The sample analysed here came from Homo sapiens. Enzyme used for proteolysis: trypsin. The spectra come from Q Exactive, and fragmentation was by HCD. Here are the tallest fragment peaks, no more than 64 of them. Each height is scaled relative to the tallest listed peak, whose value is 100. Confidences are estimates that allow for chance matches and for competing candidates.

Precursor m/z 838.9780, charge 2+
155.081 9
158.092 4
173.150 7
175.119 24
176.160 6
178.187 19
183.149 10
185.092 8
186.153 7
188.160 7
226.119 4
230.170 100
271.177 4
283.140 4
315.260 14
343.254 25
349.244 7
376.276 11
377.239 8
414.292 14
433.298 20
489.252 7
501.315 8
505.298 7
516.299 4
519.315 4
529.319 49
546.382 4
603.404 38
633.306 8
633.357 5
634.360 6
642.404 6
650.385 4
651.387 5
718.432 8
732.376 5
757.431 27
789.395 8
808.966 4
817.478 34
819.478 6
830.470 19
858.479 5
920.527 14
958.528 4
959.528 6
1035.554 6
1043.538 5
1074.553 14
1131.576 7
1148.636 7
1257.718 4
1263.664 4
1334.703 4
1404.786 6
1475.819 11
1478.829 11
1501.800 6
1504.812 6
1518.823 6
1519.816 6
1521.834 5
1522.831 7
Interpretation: (+229.16)-LADLDTTDGLGK(+229.16) 99%
Mods: a TMT 6/10/11-plex tag on the N-terminus and a TMT 6/10/11-plex tag on K12
Molecular formula: C67[13C]8H127N15[15N]2O25
Calculated mass: 1675.9398 Da
Error: +1.0 ppm
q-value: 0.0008
From protein: Nidogen-1 (NID1, P14543)
Organism: Homo sapiens
Measured neutral mass: 1675.941 Da
Peptide ends: one end was not made by the enzyme
Order not shown by the fragments: none
Peak assignments: [(230.17, "intact tag"), (315.26, "a1"), (343.25, "b1"), (376.28, "y1"), (414.29, "b2"), (433.30, "y2"), (529.32, "b3"), (546.38, "y3"), (603.40, "y4"), (642.40, "b4"), (718.43, "y5"), (757.43, "b5"), (819.48, "y6"), (830.47, "precursor-NH3++"), (858.48, "b6"), (920.53, "y7"), (959.53, "b7"), (1035.55, "y8"), (1074.55, "b8"), (1131.58, "b9"), (1148.64, "y9"), (1263.66, "y10"), (1334.70, "y11")]